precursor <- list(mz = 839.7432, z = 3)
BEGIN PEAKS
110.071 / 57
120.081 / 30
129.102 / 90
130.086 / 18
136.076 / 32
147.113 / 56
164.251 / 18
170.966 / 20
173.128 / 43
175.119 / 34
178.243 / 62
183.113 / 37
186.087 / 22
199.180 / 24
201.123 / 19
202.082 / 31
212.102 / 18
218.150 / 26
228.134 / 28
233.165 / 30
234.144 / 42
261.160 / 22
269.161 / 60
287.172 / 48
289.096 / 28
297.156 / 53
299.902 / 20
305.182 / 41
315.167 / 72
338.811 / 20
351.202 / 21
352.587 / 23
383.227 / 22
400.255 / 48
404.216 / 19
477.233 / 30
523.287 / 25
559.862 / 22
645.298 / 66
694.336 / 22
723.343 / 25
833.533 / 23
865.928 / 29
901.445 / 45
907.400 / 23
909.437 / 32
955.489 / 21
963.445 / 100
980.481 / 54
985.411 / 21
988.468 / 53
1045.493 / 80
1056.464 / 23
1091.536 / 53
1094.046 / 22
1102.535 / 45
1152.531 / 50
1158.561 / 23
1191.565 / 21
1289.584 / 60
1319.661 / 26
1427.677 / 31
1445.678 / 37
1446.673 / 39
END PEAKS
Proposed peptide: GGSIINM[Oxidation]AS[Formyl]VVGVHGNAGQANYAASK - very weak, 35% or another sequence or form - moderate, 65%
Assigned peaks: Imm-H (110.071) | y(1)-H2O (129.102) | y(1)-NH3 (130.086) | Imm-Y (136.076) | y(1) (147.113) | b(3) (202.082) | y(2) (234.144) | y(3)-H2O (287.172) | b(4)-H2O (297.156) | y(3) (305.182) | b(4) (315.167) | y(14) 2+ (694.336) | y(9) (909.437) | y(10)-NH3 (963.445) | y(10) (980.481) | y(20) 2+ (988.468) | y(21) 2+ (1045.493) | y(23) 2+ (1158.561) | y(15)-NH3 (1427.677)

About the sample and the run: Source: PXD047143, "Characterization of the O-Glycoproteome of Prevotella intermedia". Organism of origin: Prevotella intermedia ATCC 25611 = DSM 20706. Peptides were produced with trypsin as the protease. Run on Orbitrap Fusion Lumos, fragmented with HCD.